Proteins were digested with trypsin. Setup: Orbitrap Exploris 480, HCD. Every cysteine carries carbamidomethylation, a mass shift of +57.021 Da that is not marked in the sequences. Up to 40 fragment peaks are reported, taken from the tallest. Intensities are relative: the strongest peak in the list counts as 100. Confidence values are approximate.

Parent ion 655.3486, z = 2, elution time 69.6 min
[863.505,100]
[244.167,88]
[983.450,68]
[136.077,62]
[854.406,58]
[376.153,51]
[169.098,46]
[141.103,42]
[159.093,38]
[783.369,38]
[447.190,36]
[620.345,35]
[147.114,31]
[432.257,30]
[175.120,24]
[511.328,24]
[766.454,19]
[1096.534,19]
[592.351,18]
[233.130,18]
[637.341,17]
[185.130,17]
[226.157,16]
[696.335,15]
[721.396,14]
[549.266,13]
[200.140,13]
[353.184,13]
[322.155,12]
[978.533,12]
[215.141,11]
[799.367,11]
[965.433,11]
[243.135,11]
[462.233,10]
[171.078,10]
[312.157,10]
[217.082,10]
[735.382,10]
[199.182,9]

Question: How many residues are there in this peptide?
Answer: 13 amino acid residues.

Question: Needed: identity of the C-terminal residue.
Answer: K, lysine.

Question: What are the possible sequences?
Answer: APYDPPSAPGIPK
Confidence: confident, 99%
Competing matches: none close

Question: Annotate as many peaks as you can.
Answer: {"147.114": "y1", "244.167": "y2", "511.328": "y5", "766.454": "y8", "863.505": "y9", "432.257": "y9^2", "978.533": "y10", "169.098": "b2", "447.190": "b4", "799.367": "b8", "226.157": "y2-H2O", "141.103": "a2", "353.184": "internal-PPSA", "376.153": "internal-PYD", "136.077": "immonium Y"}

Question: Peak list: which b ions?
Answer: b2, b4 and b8.

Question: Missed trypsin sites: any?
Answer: The peptide contains none.

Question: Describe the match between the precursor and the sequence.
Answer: theoretical_mz=655.3430; error=+8.6 ppm.

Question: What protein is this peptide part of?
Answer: Hemolin (A0A8R2M820), residues 8493 to 8505 (shared; other genes: 1).